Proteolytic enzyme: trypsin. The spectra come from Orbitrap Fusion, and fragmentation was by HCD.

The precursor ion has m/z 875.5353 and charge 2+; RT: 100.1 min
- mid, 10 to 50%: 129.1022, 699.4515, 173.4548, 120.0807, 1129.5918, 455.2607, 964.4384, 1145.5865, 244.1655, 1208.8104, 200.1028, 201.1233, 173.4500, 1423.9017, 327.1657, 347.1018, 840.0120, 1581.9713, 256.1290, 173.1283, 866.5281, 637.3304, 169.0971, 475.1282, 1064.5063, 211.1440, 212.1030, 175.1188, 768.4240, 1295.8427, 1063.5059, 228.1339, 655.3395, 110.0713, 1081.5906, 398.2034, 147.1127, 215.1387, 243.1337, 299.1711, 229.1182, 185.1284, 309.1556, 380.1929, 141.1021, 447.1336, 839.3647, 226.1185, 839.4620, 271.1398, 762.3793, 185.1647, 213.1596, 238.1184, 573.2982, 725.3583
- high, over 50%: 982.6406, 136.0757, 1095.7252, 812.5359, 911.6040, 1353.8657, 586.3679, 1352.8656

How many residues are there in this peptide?
Its length is 19 residues.

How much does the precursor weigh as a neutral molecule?
1749.056 Da, calculated as (m/z − 1.00728) × 2.

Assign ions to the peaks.
mz,ion
141.1021,a2
169.0971,b2
173.1283,internal SL-CO
175.1188,y1
185.1284,internal LA
185.1647,internal VI-CO
201.1233,internal SL
213.1596,internal VI
226.1185,b3
238.1184,internal PGT-H2O
256.1290,internal PGT
299.1711,a4
309.1556,b4-H2O
327.1657,b4
380.1929,b5-H2O
398.2034,b5
586.3679,y6
637.3304,b8-H2O
655.3395,b8
699.4515,y7
768.4240,b9
812.5359,y8
839.4620,b10
840.0120,y18^2
866.5281,prec-H2O^2
911.6040,y9
982.6406,y10
1095.7252,y11
1208.8104,y12
1295.8427,y13
1352.8656,y14
1353.8657,y14+i
1423.9017,y15
1581.9713,y17

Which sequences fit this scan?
{"APGTAGSLLAVILGAGIIR": "99%"}

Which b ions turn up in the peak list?
b2, b3, b4, b5, b8, b9 and b10.

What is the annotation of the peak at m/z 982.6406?
Identity of m/z 982.6406: y10 - the last 10 residues (AVILGAGIIR), charge 1+.

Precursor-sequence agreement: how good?
The m/z calculates to 875.5329, so the error is +2.7 ppm.

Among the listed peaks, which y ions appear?
y1, y6, y7, y8, y9, y10, y11, y12, y13, y14, y15, y17 and y18.